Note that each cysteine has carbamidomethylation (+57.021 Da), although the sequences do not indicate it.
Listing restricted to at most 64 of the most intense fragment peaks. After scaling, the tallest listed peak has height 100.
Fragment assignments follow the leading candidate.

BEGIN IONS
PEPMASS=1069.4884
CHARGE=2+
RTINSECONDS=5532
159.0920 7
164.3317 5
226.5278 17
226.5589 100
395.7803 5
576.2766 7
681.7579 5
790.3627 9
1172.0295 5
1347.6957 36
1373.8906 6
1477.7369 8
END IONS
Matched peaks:
m/z 576.28: y5
m/z 790.36: y7 +VD
m/z 1347.70: y12
m/z 159.09: immonium W
Sequence: SDGWDTEPFTLVVDNETGR (prob. 0.60)

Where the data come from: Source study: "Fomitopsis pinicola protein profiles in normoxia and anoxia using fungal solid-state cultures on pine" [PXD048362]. Sample species: Fomitopsis pinicola. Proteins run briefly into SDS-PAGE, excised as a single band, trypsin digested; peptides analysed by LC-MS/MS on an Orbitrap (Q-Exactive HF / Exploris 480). Proteolysis was carried out with trypsin. The spectra were recorded on Orbitrap Exploris 480.